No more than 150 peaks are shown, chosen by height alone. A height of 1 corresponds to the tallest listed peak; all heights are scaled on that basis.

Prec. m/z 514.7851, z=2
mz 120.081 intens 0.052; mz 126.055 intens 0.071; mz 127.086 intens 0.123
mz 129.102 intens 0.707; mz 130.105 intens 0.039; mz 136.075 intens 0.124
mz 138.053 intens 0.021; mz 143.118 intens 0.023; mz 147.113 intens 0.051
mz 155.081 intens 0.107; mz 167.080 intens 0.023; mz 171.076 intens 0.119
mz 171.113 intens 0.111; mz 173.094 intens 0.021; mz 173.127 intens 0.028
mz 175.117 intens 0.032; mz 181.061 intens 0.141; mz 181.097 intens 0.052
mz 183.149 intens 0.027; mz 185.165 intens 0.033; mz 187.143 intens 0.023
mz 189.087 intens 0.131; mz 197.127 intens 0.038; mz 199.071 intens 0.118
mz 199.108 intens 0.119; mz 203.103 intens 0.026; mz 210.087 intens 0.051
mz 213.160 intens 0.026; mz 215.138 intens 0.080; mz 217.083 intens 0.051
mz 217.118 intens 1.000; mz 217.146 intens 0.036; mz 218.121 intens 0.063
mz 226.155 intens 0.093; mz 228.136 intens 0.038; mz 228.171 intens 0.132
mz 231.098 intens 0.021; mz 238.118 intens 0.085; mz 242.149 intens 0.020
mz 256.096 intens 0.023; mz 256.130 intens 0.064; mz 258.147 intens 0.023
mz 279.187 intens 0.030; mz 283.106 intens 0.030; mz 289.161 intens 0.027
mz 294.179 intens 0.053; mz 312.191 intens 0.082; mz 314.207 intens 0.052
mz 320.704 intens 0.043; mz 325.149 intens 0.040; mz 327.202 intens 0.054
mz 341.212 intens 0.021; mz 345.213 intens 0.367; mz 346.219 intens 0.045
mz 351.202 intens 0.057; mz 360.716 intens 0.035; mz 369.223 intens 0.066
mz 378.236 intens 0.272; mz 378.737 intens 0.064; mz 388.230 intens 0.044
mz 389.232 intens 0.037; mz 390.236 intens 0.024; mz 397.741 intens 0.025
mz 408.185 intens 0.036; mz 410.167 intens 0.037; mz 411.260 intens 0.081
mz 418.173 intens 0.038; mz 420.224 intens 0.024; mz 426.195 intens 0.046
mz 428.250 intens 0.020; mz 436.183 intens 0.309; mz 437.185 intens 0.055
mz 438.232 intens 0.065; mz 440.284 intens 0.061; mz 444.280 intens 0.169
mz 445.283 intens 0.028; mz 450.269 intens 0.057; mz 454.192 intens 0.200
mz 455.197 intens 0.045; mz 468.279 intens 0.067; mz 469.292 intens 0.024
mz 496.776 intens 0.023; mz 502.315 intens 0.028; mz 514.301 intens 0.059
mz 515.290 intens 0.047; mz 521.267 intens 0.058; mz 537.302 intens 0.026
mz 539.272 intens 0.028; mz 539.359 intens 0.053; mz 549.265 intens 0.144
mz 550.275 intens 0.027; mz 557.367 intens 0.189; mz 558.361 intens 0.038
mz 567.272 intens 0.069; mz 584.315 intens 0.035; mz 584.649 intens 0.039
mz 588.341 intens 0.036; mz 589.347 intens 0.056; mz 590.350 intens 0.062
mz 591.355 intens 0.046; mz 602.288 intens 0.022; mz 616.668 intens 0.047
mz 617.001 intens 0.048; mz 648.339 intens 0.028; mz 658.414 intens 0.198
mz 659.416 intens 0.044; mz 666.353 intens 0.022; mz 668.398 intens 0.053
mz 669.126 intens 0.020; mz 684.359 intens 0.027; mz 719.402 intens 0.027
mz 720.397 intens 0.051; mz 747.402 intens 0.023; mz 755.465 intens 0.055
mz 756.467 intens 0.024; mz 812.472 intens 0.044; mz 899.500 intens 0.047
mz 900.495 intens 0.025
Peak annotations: 217.118 = y2 +PT; 345.213 = y3 +K; 444.280 = y4 +V; 557.367 = y5 +L; 279.187 = y5²⁺; 658.414 = y6 +T; 755.465 = y7 +P; 378.236 = y7²⁺; 450.269 = y9²⁺ +SG; 217.083 = b2 +ES; 684.359 = b7; 199.108 = y2-H2O; 327.202 = y3-H2O; 539.359 = y5-H2O; 320.704 = y6-H2O²⁺; 397.741 = y8-H2O²⁺; 199.071 = b2-H2O; 256.096 = b3-H2O; 454.192 = b5-H2O; 567.272 = b6-H2O; 666.353 = b7-H2O; 189.087 = a2; 127.086 = int. GP-CO; 155.081 = int. GP; 185.165 = int. LV-CO; 187.143 = int. TL-CO; 197.127 = int. TL-H2O; 213.160 = int. LV; 215.138 = int. TL; 226.155 = int. KP; 228.171 = int. VK; 238.118 = int. GPT-H2O; 256.130 = int. GPT; 294.179 = int. PTL-H2O; 312.191 = int. PTL; 314.207 = int. TLV; 411.260 = int. PTLV; 218.121 = y2 M+1; 346.219 = y3 M+1; 378.737 = y7²⁺ M+1; 445.283 = y4 M+1; 455.197 = b5-H2O M+1; 659.416 = y6 M+1; 756.467 = y7 M+1
Peptide matches:
- ESGPTLVKPT, confident, 99%
Modifications: none | Formula: C45H77N11O16 | Intensity explained: 53% | Backbone bonds with an ion: 8 of 9 | Protein: Immunoglobulin heavy variable 2-5 (IGHV2-5, P01817) | Protein's organism: Homo sapiens | Measured neutral mass: 1027.556 Da | Residues the ladder does not order: P9-T10

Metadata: The origin of the sample is Homo sapiens. Sample details: material: L-PRF conditioned medium; extract: conditioned medium, 3 kDa ultrafiltration. Enzymatic digestion was performed using trypsin. How were the spectra acquired? On LTQ Orbitrap Elite, using HCD.